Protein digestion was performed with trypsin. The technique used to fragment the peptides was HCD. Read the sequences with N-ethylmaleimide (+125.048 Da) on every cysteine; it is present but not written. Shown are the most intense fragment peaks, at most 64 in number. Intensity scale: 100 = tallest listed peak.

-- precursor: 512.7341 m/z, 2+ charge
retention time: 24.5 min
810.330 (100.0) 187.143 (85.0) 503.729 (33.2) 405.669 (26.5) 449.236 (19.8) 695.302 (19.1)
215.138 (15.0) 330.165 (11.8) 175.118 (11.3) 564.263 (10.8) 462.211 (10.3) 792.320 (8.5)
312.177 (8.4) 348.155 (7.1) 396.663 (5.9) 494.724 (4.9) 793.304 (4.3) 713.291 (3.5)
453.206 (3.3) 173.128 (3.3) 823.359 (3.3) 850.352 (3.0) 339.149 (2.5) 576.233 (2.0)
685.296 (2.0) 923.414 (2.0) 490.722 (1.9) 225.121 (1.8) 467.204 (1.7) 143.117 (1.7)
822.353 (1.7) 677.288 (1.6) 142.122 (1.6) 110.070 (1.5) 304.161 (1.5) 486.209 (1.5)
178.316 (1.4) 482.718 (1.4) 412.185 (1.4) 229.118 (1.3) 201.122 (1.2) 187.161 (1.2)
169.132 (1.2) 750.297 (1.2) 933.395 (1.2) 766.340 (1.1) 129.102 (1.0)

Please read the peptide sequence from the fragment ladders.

Precursor (2+) at m/z 512.7341: neutral mass 1023.454 Da.

y series, read from the C-terminus, starting from water plus a proton (19.018):
y1 175.118: +156.100 = R
y2 312.177: +137.059 = H
y3 449.236: +137.059 = H
y4 564.263: +115.027 = D
y5 695.302: +131.039 = M
y6 810.330: +115.028 = D
y7 923.414: +113.084 = L/I
Subtract the last y ion from the whole peptide (MH+): 101.05 = T

Here is the b series, read from the N-terminus and starting from a proton (1.007):
b2 215.138: +214.131 = tentatively L/I + T, order unknown
b3 330.165: +115.027 = D
b5 576.233: +246.068 = tentatively D + M, order unknown
b6 713.291: +137.058 = H
b7 850.352: +137.061 = H
Taking water and the last b ion from MH+ leaves 156.10 = R

The matched peptide is TIDMDHHR, calculated mass 1023.456 Da. The masses do not tell L from I, so that choice is not read from the ladders.

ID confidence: confident
Identified fragments:
y1: 175.118
y2: 312.177
y3: 449.236
y4: 564.263
y5: 695.302
y5^2: 348.155
y6: 810.330
y6^2: 405.669
y7: 923.414
y7^2: 462.211
b2: 215.138
b3: 330.165
b5: 576.233
b6: 713.291
b7: 850.352
y5-H2O: 677.288
y5-H2O^2: 339.149
y6-H2O: 792.320
y6-NH3: 793.304
y6-H2O^2: 396.663
y7-H2O^2: 453.206
a2: 187.143
a6: 685.296
a7: 822.353
precursor-H2O^2: 503.729
int ID-CO: 201.122
int ID: 229.118
Imm-H: 110.070